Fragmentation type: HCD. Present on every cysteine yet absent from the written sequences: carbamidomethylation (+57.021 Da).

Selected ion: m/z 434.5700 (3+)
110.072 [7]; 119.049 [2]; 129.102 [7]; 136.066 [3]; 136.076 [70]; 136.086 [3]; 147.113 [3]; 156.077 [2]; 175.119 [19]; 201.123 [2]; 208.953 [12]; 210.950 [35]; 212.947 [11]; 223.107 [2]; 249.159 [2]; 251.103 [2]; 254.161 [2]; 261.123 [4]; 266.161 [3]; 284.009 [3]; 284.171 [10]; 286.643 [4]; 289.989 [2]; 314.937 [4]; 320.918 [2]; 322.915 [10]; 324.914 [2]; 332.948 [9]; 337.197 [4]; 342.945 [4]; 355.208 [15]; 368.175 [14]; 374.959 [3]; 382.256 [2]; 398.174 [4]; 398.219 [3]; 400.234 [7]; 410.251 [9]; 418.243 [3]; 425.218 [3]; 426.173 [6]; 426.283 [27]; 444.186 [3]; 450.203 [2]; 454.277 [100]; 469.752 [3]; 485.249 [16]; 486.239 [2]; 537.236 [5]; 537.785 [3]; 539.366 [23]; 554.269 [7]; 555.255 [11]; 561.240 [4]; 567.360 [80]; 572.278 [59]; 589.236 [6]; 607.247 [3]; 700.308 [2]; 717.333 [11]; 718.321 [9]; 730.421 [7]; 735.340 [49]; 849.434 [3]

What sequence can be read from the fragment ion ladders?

At charge 3+, a precursor m/z of 434.5700 gives a neutral mass of 1300.688 Da.

Reading from the C-terminal end, the y series starts at water plus a proton (19.018):
y1 147.113: +128.095 = K
y2 284.171: +137.058 = H
y3 398.219: +114.048 = N
y4 485.249: +87.030 = S
y5 572.278: +87.029 = S
y6 735.340: +163.062 = Y
Remainder from the last y ion to MH+: 566.36 = unidentified residues

The b ions, taken from the N-terminus, build up from a proton (1.007):
b2 254.161: +253.154 = a gap, perhaps P + R
b3 355.208: +101.047 = T
b4 454.277: +99.069 = V
b5 567.360: +113.083 = L/I
b6 730.421: +163.061 = Y

The steps fix <gap 253.154>TVLYSSNHK, where a mass stands for residues that they leave open. Any L could be I.

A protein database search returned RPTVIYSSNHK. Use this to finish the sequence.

Gap 253.154 -> RP (253.154)
Whole peptide: calculated 1300.689 Da, measured 1300.688.

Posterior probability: 0.99
Ion assignments:
- 110.07: imm(H)
- 129.10: y1-H2O
- 136.08: imm(Y)
- 147.11: y1
- 201.12: TV internal
- 223.11: YS-CO internal
- 251.10: YS internal
- 254.16: b2
- 266.16: y2-H2O
- 284.17: y2
- 286.64: y5²⁺
- 337.20: b3-H2O
- 355.21: b3
- 368.18: y6²⁺
- 398.22: y3
- 426.17: SSNH internal
- 426.28: a4
- 454.28: b4
- 485.25: y4
- 539.37: a5
- 554.27: y5-H2O
- 555.26: y5-NH3
- 567.36: b5
- 572.28: y5
- 717.33: y6-H2O
- 718.32: y6-NH3
- 730.42: b6
- 735.34: y6